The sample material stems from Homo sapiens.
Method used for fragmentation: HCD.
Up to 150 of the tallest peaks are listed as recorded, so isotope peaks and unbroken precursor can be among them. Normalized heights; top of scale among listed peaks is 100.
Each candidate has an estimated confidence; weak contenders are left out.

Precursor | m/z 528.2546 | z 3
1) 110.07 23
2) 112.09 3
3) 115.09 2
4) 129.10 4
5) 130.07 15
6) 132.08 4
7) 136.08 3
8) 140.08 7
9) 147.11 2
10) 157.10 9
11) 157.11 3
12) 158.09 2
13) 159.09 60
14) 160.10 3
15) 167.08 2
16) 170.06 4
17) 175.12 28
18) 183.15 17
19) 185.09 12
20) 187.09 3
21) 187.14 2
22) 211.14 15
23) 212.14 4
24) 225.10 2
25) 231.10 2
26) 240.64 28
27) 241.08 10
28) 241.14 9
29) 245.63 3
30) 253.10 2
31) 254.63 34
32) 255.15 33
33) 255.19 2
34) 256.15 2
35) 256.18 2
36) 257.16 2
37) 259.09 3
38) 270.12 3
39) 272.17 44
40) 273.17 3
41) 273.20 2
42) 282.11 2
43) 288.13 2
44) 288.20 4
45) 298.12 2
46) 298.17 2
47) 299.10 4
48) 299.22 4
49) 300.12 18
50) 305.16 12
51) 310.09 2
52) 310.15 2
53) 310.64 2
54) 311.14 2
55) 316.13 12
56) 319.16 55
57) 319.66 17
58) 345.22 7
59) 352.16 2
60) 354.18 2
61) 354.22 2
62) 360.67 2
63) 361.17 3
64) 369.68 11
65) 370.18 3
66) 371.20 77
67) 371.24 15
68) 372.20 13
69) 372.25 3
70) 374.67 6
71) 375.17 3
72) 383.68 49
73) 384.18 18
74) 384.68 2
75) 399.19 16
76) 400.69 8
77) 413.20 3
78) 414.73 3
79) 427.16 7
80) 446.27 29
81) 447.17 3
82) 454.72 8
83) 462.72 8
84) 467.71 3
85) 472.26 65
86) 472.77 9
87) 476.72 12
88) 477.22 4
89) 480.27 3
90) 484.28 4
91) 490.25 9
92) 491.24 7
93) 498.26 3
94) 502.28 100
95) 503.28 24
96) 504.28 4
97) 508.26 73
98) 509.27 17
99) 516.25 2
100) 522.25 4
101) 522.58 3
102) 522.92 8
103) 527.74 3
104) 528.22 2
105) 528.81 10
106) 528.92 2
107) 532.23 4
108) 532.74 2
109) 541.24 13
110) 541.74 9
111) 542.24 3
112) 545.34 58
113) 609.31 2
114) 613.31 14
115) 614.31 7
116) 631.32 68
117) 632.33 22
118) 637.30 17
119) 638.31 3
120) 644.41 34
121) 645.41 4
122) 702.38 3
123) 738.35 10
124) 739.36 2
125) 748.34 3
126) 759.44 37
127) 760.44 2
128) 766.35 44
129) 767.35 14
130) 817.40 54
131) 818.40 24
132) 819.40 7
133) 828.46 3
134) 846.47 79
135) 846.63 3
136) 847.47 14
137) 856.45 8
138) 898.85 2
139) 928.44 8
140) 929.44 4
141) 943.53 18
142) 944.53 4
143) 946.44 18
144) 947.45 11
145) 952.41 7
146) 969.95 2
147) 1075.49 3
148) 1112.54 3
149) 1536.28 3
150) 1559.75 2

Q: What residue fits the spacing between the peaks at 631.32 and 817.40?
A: The gap is 186.08, which matches tryptophan (W), residue mass 186.08.

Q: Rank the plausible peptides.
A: RVDHEEWEMVPR (very strong)

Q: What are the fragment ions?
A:
immonium H: 110.07
immonium R-NH3: 112.09
y1-H2O: 157.11
y1-NH3: 158.09
immonium W: 159.09
immonium W isotope: 160.10
y1: 175.12
internal EE-CO: 231.10
internal EE-H2O: 241.08
b4-H2O 2+: 245.63
internal DH: 253.10
b4 2+: 254.63
y2-NH3: 255.15
y2-NH3 isotope: 256.15
b2: 256.18
internal EE: 259.09
y2: 272.17
y2 isotope: 273.17
internal EW-CO: 288.13
internal EW-H2O: 298.12
b5-H2O 2+: 310.15
b5-NH3 2+: 310.64
internal EW: 316.13
b5 2+: 319.16
b5 2+ isotope: 319.66
internal VDH: 352.16
b3-NH3: 354.18
y3-NH3: 354.22
b3: 371.20
y3: 371.24
b3 isotope: 372.20
y3 isotope: 372.25
b6-H2O 2+: 374.67
b6-H2O 2+ isotope: 375.17
b6 2+: 383.68
b6 2+ isotope: 384.18
b6 2+ 2nd isotope: 384.68
y6-NH3 2+: 400.69
internal WEM: 447.17
b7-H2O 2+: 467.71
b7 2+: 476.72
b7 2+ isotope: 477.22
b4-H2O: 490.25
b4-NH3: 491.24
y4: 502.28
y4 isotope: 503.28
b4: 508.26
b4 isotope: 509.27
prec-H2O 3+: 522.25
prec-H2O 3+ isotope: 522.58
b8-H2O 2+: 532.23
b8-H2O 2+ isotope: 532.74
b8 2+: 541.24
b8 2+ isotope: 541.74
b8 2+ 2nd isotope: 542.24
a5: 609.31
y5-H2O: 613.31
y5: 631.32
y5 isotope: 632.33
b5: 637.30
b5 isotope: 638.31
a6: 738.35
a6 isotope: 739.36
b6-H2O: 748.34
b6: 766.35
b6 isotope: 767.35
y6: 817.40
y6 isotope: 818.40
y6 2nd isotope: 819.40
y7-H2O: 928.44
y7-H2O isotope: 929.44
y7: 946.44
y7 isotope: 947.45
y8: 1075.49

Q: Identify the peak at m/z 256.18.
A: You are looking at b2 at m/z 256.18, which corresponds to the first 2 residues (RV), charge 1+.